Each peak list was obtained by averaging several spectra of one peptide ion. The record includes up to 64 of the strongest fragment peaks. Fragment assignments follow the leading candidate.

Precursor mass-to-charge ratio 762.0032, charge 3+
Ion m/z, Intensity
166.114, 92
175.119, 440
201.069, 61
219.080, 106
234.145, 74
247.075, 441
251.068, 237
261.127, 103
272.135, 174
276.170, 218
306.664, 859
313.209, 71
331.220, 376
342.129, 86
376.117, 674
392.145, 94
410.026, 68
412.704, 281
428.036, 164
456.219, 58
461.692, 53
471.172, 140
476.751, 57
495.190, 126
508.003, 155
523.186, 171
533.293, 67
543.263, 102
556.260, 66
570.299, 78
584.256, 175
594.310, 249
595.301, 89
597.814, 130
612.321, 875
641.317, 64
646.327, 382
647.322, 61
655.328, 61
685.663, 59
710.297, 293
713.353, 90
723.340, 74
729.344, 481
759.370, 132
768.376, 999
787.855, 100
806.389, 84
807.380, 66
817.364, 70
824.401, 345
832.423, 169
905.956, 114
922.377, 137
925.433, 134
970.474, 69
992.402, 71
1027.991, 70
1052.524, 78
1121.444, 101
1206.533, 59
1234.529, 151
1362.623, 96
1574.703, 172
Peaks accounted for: y_1 +R (175.12); y_2 +R (331.22); y_2++ (166.11); y_5 +PS[Phospho]D (710.30); y_7 +PD (922.38); y_7++ (461.69); y_13++ (817.36); b_2 +MD (247.08); b_3 +E (376.12); b_4 +F (523.19); b_8 (992.40); b_9 +E (1121.44); b_10 +L (1234.53); b_11 +K (1362.62); b_13 +PD (1574.70); b_13++ (787.86); y_2-H2O (313.21); y_5-H3PO4 (612.32); y_5-H3PO4++ (306.66); y_7-H3PO4 (824.40); y_7-H3PO4++ (412.70); y_8-H3PO4++ (476.75); y_9-H3PO4++ (533.29); y_10-H3PO4++ (597.81); y_11-H3PO4++ (655.33); y_13-H3PO4++ (768.38); y_14-H3PO4++ (832.42); y_15-H3PO4++ (905.96); y_16-H3PO4++ (970.47); y_17-H3PO4++ (1027.99); a_2 (219.08); a_4 (495.19); a_10 (1206.53); p-H3PO4+++ (729.34); int. DR (272.14); int. FK (276.17); int. PED (342.13); int. DEF (392.15); int. PEDE (471.17); int. PEDEL (584.26)
Best hit: MDEFKPEDELKPDPS[Phospho]DRR
ID confidence: 99%
Lower-ranked matches: none close
Molecular formula: C93H147N26O37PS; Calculated monoisotopic mass: 2282.9879 Da; Share of listed intensity explained: 77%; Bond coverage: 11 of 17; Protein match: Cell division protein DamX (damX, P11557); Position in protein: 1-18; Organism: Escherichia coli; Residues the ladder does not order: M1-D2, P6-D8, P12-D13, P14-D16

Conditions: Sample species: Escherichia coli. How were the ions fragmented? By HCD.